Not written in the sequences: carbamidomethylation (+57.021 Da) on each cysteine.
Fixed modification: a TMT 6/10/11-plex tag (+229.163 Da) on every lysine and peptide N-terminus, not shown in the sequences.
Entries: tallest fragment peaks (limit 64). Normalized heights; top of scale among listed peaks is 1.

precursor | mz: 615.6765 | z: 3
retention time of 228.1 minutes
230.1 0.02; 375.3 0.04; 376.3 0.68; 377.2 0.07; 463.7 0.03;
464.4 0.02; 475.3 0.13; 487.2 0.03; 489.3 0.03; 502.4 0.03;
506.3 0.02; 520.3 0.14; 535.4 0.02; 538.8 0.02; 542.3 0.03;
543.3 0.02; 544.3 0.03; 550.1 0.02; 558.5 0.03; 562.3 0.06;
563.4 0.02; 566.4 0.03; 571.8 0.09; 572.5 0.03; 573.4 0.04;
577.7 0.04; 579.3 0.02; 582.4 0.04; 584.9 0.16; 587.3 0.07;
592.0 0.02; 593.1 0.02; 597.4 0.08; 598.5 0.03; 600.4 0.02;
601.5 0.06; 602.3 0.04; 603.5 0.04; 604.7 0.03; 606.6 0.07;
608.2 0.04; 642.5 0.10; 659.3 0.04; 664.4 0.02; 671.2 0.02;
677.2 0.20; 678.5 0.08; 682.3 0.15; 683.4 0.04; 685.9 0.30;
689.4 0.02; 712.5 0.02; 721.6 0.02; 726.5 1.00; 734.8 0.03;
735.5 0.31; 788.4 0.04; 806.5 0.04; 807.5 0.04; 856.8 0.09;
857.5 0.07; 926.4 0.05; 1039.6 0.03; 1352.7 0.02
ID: SFAFPFLEDSVK (0.99)
PTMs: only the fixed ones
Mass error: -2.7 ppm
Protein match: Flavin-containing monooxygenase 5 (Fmo5, Q8K4C0)
Species: Rattus norvegicus
Measured neutral mass: 1844.008 Da
Stretches of unproven order: S1-F4, P5-F6
Ion assignments:
230.1 0.02 = ?; 375.3 0.04 = ?; 376.3 0.68 = y(1); 377.2 0.07 = y(1) isotope; 463.7 0.03 = b(6)^2+;
464.4 0.02 = ?; 475.3 0.13 = y(2); 487.2 0.03 = ?; 489.3 0.03 = ?; 502.4 0.03 = ?;
506.3 0.02 = ?; 520.3 0.14 = b(7)^2+; 535.4 0.02 = ?; 538.8 0.02 = ?; 542.3 0.03 = ?;
543.3 0.02 = ?; 544.3 0.03 = y(3)-18; 550.1 0.02 = ?; 558.5 0.03 = ?; 562.3 0.06 = y(3);
563.4 0.02 = y(3) isotope; 566.4 0.03 = ?; 571.8 0.09 = ?; 572.5 0.03 = ?; 573.4 0.04 = ?;
577.7 0.04 = ?; 579.3 0.02 = ?; 582.4 0.04 = y(8)^2+; 584.9 0.16 = b(8)^2+; 587.3 0.07 = ?;
592.0 0.02 = ?; 593.1 0.02 = ?; 597.4 0.08 = ?; 598.5 0.03 = ?; 600.4 0.02 = ?;
601.5 0.06 = ?; 602.3 0.04 = ?; 603.5 0.04 = ?; 604.7 0.03 = ?; 606.6 0.07 = ?;
608.2 0.04 = ?; 642.5 0.10 = b(9)^2+; 659.3 0.04 = y(4)-18; 664.4 0.02 = ?; 671.2 0.02 = ?;
677.2 0.20 = ?; 678.5 0.08 = ?; 682.3 0.15 = b(4); 683.4 0.04 = b(4) isotope; 685.9 0.30 = b(10)^2+;
689.4 0.02 = ?; 712.5 0.02 = ?; 721.6 0.02 = ?; 726.5 1.00 = b(11)-18^2+; 734.8 0.03 = ?;
735.5 0.31 = b(11)^2+; 788.4 0.04 = y(5)-18; 806.5 0.04 = y(5); 807.5 0.04 = ?; 856.8 0.09 = ?;
857.5 0.07 = ?; 926.4 0.05 = b(6); 1039.6 0.03 = b(7); 1352.7 0.02 = b(10)-18

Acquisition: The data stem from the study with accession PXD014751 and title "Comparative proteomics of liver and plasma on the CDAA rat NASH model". Organism: Rattus norvegicus. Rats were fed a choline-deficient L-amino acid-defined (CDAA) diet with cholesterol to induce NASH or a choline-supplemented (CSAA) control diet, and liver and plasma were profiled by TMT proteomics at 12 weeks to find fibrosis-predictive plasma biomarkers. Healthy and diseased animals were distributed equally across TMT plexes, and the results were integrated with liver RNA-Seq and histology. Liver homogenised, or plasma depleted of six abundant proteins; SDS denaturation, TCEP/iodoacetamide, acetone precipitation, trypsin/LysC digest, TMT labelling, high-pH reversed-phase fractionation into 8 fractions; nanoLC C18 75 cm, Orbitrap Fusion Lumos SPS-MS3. enzyme=trypsin. Which instrument and fragmentation? Orbitrap Fusion Lumos and CID. MS2 resolution: low (0.5 m/z tolerance).